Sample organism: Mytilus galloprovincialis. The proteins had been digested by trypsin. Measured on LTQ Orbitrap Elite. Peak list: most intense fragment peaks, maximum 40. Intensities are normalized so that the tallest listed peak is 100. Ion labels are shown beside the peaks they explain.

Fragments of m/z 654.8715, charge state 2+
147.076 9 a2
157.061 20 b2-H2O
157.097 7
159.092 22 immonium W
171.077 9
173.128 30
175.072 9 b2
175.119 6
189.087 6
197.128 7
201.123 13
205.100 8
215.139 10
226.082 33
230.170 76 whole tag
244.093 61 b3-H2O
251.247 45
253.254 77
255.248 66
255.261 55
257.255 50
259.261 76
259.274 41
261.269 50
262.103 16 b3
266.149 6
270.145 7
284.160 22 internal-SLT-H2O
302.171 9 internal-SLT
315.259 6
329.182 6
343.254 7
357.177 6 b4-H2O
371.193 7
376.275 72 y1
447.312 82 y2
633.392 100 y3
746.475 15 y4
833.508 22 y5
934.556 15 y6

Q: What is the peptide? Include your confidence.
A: SSSLTSIWAK(+229.16)
Probability correct: 99%
Alternative assignments: none in contention

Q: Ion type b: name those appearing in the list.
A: b2 and b3.